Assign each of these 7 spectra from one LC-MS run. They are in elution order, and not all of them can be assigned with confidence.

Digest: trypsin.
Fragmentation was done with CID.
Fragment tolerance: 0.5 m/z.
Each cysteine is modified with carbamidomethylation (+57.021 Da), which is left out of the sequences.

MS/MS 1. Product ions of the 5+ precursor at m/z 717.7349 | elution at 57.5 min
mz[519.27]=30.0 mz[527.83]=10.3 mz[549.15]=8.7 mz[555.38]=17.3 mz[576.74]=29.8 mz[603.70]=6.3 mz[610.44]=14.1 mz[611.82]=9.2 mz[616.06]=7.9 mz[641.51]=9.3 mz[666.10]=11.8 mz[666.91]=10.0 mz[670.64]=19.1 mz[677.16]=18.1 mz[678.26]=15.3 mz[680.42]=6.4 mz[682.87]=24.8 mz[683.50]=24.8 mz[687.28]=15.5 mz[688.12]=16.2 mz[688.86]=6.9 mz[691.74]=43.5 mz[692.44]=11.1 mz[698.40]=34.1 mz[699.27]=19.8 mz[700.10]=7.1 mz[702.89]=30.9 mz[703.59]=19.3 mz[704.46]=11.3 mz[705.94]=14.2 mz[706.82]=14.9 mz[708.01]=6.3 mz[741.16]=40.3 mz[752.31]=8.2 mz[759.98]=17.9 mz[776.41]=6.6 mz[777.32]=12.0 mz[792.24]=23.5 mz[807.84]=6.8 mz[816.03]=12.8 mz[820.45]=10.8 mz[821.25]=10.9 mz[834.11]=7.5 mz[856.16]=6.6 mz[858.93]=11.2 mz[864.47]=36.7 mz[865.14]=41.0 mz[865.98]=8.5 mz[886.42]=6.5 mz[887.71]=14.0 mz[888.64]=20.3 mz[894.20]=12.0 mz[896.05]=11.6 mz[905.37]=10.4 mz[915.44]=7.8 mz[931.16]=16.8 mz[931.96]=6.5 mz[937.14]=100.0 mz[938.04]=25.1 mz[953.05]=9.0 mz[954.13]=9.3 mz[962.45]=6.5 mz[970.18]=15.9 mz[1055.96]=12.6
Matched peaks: y4 = 549.15 | y5 +Q = 677.16 | y6 +V = 776.41 | y7 +E = 905.37 | y14²⁺ = 807.84 | y15²⁺ +L = 864.47 | b8²⁺ = 519.27 | b12²⁺ = 752.31 | b18³⁺ = 741.16
Candidates:
1) RESEKEN(+0.98)YLSEHCPPLHIPGSMSEVQELCK - possible
2) R(+0.98)ESEKENYLSEHCPPLHIPGSMSEVQELCK - unlikely
The peaks do not settle the modification site.

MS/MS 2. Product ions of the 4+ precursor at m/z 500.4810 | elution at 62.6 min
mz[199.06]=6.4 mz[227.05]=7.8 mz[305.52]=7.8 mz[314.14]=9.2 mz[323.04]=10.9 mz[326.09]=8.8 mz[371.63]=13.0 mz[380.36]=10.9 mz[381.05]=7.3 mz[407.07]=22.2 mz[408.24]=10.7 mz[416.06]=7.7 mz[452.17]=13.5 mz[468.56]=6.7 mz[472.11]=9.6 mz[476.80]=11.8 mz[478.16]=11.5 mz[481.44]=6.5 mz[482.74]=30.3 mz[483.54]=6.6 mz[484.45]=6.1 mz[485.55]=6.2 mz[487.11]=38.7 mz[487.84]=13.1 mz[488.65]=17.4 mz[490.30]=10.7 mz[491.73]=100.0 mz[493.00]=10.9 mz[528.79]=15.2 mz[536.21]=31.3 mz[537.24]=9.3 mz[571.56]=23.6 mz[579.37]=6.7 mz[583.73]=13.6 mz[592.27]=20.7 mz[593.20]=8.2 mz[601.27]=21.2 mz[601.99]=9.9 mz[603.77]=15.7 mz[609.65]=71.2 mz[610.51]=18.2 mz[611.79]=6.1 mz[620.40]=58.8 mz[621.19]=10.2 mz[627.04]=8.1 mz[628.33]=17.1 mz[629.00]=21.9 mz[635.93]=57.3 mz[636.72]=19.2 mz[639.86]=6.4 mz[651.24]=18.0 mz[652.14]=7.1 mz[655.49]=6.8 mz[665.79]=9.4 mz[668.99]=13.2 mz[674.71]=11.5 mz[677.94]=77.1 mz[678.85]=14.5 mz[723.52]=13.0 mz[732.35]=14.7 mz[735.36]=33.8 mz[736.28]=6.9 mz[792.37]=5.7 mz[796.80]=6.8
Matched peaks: y3 +FLK = 407.07 | y4 +E = 536.21 | y5 +D = 651.24 | y10²⁺ = 620.40 | y11²⁺ +D = 677.94 | y12²⁺ +N(+0.98) = 735.36 | y13²⁺ +N = 792.37 | y13³⁺ = 528.79 | y15³⁺ +DK = 609.65 | b4 = 416.06 | b6²⁺ +NN(+0.98) = 323.04 | b9²⁺ +DGR = 487.11 | b11²⁺ +ID = 601.27 | b12²⁺ +F = 674.71 | b13²⁺ +D = 732.35 | b14²⁺ +E = 796.80 | b11-H2O²⁺ or y9²⁺ = 592.27 | y4 isotope = 537.24 | y5 isotope = 652.14
Candidates:
1) DGDKNN(+0.98)DGRIDFDEFLK - probable
2) DGDKN(+0.98)NDGRIDFDEFLK - unlikely
The peaks do not settle the modification site.

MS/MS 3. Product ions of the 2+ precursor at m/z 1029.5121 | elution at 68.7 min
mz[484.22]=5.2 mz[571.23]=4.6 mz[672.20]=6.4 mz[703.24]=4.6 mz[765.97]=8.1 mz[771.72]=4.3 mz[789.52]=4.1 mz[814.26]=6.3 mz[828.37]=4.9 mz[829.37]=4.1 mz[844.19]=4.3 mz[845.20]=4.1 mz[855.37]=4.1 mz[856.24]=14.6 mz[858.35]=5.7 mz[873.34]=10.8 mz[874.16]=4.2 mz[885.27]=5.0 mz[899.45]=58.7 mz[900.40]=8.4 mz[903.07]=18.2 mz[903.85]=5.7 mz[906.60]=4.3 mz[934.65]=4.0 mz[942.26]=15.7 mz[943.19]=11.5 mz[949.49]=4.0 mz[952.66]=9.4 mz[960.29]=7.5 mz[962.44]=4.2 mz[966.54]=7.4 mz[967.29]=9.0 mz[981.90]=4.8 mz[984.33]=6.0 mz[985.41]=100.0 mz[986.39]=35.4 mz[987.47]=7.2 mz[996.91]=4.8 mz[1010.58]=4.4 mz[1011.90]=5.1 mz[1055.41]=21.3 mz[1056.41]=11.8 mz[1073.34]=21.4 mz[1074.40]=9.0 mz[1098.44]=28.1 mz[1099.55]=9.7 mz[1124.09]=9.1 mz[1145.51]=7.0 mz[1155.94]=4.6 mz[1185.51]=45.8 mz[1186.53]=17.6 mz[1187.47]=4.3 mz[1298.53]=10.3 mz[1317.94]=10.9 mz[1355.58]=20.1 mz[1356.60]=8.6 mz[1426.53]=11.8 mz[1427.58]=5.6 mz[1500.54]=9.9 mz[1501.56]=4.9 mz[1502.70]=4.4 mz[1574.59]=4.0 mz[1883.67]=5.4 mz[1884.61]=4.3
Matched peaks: y4 = 484.22 | y10 = 1098.44 | y11 +S = 1185.51 | b8 = 873.34 | b9 +S = 960.29 | b15 = 1574.59 | b8-H2O = 855.37 | b8-NH3 = 856.24 | b9-H2O = 942.26 | b8 isotope = 874.16 | b9-H2O isotope = 943.19 | y10 isotope = 1099.55 | y11 isotope = 1186.53
Candidates:
1) ESGNERISSQSQGTIHLSK - unlikely
2) FLPTVGGQLETAGQ(+0.98)GFSYGK - unlikely
More than one peptide fits the precursor and some of the fragments.

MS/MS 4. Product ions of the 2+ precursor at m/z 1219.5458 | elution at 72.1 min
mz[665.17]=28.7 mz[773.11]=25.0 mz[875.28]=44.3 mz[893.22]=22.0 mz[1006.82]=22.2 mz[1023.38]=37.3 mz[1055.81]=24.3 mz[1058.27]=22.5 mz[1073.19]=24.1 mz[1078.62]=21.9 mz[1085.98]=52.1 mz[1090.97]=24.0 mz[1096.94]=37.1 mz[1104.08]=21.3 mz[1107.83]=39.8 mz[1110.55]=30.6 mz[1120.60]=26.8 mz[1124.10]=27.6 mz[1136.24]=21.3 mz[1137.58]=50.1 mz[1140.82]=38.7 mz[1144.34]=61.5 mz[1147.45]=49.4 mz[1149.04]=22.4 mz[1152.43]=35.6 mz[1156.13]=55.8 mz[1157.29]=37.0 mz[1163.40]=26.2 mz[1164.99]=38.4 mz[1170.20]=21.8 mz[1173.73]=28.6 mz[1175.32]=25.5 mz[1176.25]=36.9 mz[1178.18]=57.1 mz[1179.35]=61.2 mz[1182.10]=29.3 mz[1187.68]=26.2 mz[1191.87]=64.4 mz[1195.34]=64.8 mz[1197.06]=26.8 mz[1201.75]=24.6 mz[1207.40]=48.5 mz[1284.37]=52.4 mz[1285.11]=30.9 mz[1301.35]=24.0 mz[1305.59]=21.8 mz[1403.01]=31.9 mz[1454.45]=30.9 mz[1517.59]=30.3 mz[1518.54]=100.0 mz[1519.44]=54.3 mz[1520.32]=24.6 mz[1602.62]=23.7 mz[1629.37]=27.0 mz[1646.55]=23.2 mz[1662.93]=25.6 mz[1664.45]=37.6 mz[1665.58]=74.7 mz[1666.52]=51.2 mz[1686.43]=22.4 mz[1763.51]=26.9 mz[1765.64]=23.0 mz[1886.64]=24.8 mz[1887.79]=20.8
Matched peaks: y7 = 893.22 | y9 +DQ(+0.98) = 1137.58 | y10 +F = 1284.37 | y12 +SM(+15.99) = 1518.54 | y13 +F = 1665.58 | y18²⁺ = 1055.81 | b9 = 773.11 | b13 = 1301.35 | b16 +DQ(+0.98)T = 1646.55 | b12-H2O = 1136.24 | b16-NH3 = 1629.37 | y12 isotope = 1519.44 | y13 isotope = 1666.52
Candidates:
1) AGAEGSSNVFSM(+15.99)FDQ(+0.98)TQIQEFK - likely
2) AGAEGSSNVFSM(+15.99)FDQTQIQ(+0.98)EFK - unlikely
3) AGAEGSSNVFSM(+15.99)FDQTQ(+0.98)IQEFK - unlikely
The peaks do not settle the modification site.

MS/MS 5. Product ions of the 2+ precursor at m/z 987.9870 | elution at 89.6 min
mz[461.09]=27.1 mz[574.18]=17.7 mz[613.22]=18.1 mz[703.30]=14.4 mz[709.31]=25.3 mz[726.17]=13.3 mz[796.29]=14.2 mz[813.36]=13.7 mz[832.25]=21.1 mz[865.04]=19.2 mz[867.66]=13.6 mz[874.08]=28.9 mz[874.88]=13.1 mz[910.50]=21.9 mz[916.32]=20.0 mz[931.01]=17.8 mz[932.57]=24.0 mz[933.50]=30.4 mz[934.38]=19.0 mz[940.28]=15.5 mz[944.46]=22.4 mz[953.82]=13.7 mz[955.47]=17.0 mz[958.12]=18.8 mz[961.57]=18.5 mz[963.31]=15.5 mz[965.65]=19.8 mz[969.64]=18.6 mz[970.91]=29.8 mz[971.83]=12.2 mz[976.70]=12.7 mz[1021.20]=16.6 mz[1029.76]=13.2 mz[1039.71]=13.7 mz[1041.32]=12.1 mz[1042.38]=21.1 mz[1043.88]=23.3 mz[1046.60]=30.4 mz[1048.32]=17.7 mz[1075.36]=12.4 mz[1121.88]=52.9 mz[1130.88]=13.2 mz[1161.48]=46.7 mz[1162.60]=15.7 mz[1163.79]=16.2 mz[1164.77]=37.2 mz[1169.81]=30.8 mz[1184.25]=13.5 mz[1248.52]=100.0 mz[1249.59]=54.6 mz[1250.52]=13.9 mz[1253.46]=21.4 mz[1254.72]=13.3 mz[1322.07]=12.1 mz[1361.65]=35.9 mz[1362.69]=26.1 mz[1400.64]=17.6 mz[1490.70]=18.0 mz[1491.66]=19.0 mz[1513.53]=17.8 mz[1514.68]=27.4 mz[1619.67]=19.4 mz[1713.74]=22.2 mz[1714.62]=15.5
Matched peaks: y5 = 461.09 | y6 +I = 574.18 | y7 +Q(+0.98) = 703.30 | y8 +E = 832.25 | y9 +T = 933.50 | y10 +L = 1046.60 | y11 +D = 1161.48 | y12 +S = 1248.52 | y13 +I = 1361.65 | y14 +E = 1490.70 | y16²⁺ +QQ = 874.08 | b5 = 613.22 | b6 +I = 726.17 | b7 +S = 813.36 | b9 +DL = 1041.32 | b12 +TEQ(+0.98) = 1400.64 | b13 +I = 1513.53 | b15 +AE = 1713.74 | y9-NH3 = 916.32 | b6-NH3 = 709.31 | b7-NH3 = 796.29 | b8-H2O = 910.50 | b11-H2O = 1253.46 | y9 isotope = 934.38 | y11 isotope = 1162.60 | y12 isotope = 1249.59 | y13 isotope = 1362.69 | y14 isotope = 1491.66 | b15 isotope = 1714.62
Candidates:
1) NLQQEISDLTEQ(+0.98)IAEGGK isolated at M+1 - probable

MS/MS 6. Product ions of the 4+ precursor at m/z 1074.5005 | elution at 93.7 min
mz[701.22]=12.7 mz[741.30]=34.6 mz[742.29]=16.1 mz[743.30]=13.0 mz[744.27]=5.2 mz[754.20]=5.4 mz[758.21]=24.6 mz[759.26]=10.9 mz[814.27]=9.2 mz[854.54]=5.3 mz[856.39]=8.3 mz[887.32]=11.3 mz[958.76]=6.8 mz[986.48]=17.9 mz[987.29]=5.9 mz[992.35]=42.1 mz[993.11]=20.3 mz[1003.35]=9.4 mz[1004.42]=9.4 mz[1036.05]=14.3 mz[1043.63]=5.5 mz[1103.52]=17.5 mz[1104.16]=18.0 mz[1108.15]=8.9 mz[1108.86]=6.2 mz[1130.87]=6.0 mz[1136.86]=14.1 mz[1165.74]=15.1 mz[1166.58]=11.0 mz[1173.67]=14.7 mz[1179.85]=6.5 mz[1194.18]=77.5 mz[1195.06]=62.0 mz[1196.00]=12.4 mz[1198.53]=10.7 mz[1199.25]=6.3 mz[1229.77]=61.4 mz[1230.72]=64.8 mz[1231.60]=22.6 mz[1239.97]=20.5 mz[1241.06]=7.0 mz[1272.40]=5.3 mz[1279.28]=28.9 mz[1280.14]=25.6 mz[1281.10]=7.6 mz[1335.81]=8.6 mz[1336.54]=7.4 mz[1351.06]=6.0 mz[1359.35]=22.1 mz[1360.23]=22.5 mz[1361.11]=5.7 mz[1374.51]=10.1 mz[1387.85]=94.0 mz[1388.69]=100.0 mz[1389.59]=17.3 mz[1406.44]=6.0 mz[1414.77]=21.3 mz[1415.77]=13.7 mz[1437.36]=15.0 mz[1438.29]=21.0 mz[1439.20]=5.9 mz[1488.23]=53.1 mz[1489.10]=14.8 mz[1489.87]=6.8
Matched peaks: y6 = 701.22 | y7 +G = 758.21 | y9 +VE = 986.48 | y25²⁺ = 1336.54 | b23²⁺ = 1335.81 | b25²⁺ +GT = 1414.77 | y8 or b8-H2O = 887.32 | y7 isotope = 759.26 | y9 isotope = 987.29
Candidates:
1) EMQENDASMQNVVFDYLHATAFQGTPLAQAVEGPSENVR isolated at M+1 - unlikely

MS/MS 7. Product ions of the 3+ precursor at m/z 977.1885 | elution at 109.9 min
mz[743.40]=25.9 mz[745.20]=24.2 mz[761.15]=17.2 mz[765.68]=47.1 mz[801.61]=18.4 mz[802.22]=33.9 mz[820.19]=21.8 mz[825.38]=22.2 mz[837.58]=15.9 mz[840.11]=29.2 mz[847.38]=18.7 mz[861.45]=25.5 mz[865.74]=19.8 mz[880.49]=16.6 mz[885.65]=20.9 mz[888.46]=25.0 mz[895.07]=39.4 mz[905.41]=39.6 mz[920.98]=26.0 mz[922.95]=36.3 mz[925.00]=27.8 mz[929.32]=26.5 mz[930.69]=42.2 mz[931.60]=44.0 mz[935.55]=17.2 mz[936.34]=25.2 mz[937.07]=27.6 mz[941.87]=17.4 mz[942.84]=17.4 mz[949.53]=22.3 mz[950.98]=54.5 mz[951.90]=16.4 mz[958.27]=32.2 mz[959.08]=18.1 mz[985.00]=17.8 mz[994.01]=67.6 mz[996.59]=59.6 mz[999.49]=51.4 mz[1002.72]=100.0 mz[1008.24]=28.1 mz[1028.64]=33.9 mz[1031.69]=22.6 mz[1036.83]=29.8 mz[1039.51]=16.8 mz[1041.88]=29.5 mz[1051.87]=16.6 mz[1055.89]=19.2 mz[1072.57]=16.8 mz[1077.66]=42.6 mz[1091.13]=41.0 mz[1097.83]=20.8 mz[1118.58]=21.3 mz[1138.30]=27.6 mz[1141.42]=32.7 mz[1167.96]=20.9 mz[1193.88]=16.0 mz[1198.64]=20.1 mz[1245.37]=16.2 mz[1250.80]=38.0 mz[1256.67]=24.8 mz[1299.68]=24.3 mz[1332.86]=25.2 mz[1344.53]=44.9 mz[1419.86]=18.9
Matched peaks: y7 = 743.40 | y10 +VDA = 1028.64 | y11 +L = 1141.42 | y12 +G = 1198.64 | b16²⁺ = 802.22 | b17²⁺ +A = 837.58 | b20²⁺ +GGL = 950.98 | b25²⁺ = 1193.88 | b27²⁺ +LV = 1299.68
Candidates:
1) VAGM(+15.99)LQNFEGNAVAAIAGGLVDAEALVALK isolated at M+1 - possible